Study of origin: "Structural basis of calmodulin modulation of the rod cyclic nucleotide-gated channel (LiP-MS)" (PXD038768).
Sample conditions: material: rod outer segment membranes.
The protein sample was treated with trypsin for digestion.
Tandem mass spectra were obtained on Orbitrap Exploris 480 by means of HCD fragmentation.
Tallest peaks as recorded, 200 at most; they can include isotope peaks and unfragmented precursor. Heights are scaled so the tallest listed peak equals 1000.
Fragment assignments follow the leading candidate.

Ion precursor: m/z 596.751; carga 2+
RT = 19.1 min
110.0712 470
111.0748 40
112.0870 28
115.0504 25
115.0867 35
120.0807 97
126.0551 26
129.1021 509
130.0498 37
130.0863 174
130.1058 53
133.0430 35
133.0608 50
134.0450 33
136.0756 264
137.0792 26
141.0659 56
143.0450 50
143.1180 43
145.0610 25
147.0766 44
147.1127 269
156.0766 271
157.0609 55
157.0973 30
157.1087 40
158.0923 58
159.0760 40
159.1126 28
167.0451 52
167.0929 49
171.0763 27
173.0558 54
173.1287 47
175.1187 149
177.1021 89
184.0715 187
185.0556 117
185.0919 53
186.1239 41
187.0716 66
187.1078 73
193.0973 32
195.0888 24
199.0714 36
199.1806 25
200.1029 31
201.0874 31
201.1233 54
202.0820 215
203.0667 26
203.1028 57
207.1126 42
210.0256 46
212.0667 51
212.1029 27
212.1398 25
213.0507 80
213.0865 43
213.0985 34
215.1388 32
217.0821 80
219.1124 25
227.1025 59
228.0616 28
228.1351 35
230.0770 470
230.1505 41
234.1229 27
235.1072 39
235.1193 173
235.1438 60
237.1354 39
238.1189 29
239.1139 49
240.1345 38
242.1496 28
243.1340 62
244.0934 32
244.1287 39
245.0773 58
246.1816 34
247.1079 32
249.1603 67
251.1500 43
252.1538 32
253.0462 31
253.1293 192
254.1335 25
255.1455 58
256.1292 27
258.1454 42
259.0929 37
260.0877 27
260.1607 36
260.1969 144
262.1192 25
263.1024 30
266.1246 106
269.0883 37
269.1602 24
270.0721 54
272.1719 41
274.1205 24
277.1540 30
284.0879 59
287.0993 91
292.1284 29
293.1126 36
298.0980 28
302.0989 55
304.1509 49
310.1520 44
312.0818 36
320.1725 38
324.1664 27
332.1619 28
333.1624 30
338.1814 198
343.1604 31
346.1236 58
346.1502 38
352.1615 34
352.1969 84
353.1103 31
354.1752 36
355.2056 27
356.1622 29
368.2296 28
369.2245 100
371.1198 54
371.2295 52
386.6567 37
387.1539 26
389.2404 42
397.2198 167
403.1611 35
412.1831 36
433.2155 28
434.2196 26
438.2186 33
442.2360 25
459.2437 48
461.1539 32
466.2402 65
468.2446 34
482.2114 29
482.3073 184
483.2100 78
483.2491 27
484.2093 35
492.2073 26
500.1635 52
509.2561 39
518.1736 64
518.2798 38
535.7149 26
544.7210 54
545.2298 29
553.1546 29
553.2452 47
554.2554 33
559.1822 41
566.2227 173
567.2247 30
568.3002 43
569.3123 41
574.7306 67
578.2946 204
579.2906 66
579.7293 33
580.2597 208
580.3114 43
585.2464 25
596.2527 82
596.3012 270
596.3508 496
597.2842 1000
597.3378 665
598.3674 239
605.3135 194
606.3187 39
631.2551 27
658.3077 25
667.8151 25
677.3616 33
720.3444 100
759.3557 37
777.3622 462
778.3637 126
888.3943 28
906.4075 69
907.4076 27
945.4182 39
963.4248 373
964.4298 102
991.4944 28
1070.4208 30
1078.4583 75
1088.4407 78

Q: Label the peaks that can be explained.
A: y1-H2O 129.1021; y1-NH3 130.0863; y1-H2O isotope 130.1058; y1 147.1127; a2 202.0820; b2-H2O 212.0667; b2-NH3 213.0507; b2 230.0770; internal GEG 244.0934; internal GDS 260.0877; y2 260.1969; b3-H2O 269.0883; b3-NH3 270.0721; internal DGE-H2O 284.0879; b3 287.0993; internal DGE 302.0989; internal SEE 346.1236; y6-NH3++ 352.1615; y3-H2O 371.2295; y3 389.2404; internal DSEE 461.1539; y9++ 482.2114; y4 518.2798; y5 605.3135; y5 isotope 606.3187; y6 720.3444; y7-H2O 759.3557; y7 777.3622; y7 isotope 778.3637; y8-H2O 888.3943; y8 906.4075; y8 isotope 907.4076; y9-H2O 945.4182; y9 963.4248; y9 isotope 964.4298; y10 1078.4583

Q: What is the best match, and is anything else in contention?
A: NDGEGDSEEIK - firm, 99%

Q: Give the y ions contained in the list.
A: y1, y2, y3, y4, y5, y6, y7, y8, y9 and y10.

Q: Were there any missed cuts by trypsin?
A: Count: 0.

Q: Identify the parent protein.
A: CAAX prenyl protease (ZMPSTE24, E1BMF2), residues 302 to 312.

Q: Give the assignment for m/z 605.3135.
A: The peak at m/z 605.3135 is assigned to y5, which represents the last 5 residues (SEEIK), charge 1+.